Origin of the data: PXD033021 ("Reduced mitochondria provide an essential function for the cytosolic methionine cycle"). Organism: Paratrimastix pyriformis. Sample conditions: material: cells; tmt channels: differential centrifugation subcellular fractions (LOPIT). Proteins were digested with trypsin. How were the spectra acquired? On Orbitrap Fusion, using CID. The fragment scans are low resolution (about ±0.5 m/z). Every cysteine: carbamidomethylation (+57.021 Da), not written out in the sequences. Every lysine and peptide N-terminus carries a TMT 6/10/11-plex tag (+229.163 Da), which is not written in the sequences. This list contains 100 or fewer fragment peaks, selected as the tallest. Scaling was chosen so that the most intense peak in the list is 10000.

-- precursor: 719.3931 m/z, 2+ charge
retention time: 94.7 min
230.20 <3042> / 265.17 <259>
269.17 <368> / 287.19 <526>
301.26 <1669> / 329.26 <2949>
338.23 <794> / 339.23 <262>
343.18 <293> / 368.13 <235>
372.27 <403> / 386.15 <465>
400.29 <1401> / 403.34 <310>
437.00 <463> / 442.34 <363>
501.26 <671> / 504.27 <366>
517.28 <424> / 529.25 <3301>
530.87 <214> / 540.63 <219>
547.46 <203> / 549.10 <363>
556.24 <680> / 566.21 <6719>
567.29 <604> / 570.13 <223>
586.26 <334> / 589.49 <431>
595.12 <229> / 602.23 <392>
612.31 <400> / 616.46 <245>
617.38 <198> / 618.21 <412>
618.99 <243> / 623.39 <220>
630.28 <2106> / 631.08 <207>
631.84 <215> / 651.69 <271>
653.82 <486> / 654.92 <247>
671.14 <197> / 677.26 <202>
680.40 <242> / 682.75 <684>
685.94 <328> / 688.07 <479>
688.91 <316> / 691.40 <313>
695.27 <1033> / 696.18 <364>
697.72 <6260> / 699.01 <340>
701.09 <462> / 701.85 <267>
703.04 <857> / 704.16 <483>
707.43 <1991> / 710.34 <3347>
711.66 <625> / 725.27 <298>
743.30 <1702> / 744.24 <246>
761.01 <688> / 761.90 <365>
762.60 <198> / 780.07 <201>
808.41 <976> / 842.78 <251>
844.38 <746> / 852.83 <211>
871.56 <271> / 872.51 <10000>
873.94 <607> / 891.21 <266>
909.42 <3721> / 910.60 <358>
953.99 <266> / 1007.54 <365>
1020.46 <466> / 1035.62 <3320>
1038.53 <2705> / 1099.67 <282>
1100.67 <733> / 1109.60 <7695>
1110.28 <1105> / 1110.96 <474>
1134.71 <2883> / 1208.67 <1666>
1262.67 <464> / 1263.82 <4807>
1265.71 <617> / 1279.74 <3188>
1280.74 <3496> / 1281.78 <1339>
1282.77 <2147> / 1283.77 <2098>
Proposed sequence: VAETLEYVER (99%)
Mods: only the fixed ones
Precursor error: +0.2 ppm
Share of listed intensity explained: 57%
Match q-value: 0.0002
Protein: Vps51 (PAPYR_5388, A0ABQ8UI03)
Species: Paratrimastix pyriformis
Peak annotations: y2-NH3 at 287.19 | a1 at 301.26 | b1 at 329.26 | a2 at 372.27 | b2 at 400.29 | y3 at 403.34 | a3 at 501.26 | b3 at 529.25 | y4 at 566.21 | y4 isotope at 567.29 | b4-H2O at 612.31 | b4 at 630.28 | y5-H2O at 677.26 | y5 at 695.27 | y5 isotope at 696.18 | precursor-H2O^2 at 710.34 | b5 at 743.30 | b5 isotope at 744.24 | y6 at 808.41 | b6 at 872.51 | y7 at 909.42 | y7 isotope at 910.60 | y8-H2O at 1020.46 | b7 at 1035.62 | y8 at 1038.53 | y9 at 1109.60 | b8 at 1134.71 | b9 at 1263.82